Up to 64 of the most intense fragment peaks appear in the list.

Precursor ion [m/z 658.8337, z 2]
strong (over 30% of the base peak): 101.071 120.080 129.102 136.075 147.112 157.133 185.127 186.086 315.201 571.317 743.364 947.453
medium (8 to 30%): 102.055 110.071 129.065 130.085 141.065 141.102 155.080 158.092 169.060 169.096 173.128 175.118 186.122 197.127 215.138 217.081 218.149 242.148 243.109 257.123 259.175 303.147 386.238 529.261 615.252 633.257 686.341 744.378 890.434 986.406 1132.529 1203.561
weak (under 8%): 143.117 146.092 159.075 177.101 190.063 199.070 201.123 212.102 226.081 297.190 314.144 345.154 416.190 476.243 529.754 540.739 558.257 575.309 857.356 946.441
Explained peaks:
mz,ion
147.112,y1 +K
218.149,y2 +A
315.201,y3 +P
386.238,y4 +A
571.317,y6 +GQ
686.341,y7 +D
743.364,y8 +G
890.434,y9 +F
947.453,y10 +G
1132.529,y12 +GQ
1203.561,y13 +A
185.127,b2 +IA
242.148,b3 +G
129.102,y1-H2O
130.085,y1-NH3
201.123,y2-NH3
297.190,y3-H2O
558.257,y12-NH3++
157.133,a2
129.065,int. AG
141.102,int. AP-CO
158.092,int. GQ-CO
169.096,int. AP
186.086,int. GQ
243.109,int. GQG
257.123,int. AGQ
314.144,int. AGQG
101.071,immonium Q
120.080,immonium F
ID: IAGQGFGDGQAPAK
Confidence: near certain
PTMs: none
Elemental formula: C57H89N17O19
Calculated mass: 1315.6521 Da
Precursor mass error: +0.6 ppm
Matched intensity: 70%
Cleavages seen: 12 of 13
Protein: Uncharacterized protein (PTTT1_LOCUS51388, A0A8J9SX64)
Protein's organism: Phaeodactylum tricornutum
Measured neutral mass: 1315.653 Da
Stretches of unproven order: G9-Q10

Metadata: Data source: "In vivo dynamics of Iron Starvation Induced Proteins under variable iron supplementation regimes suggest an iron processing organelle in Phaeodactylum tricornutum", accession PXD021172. Source organism: Phaeodactylum tricornutum. The digest was prepared with trypsin. MS instrument: Q Exactive Plus.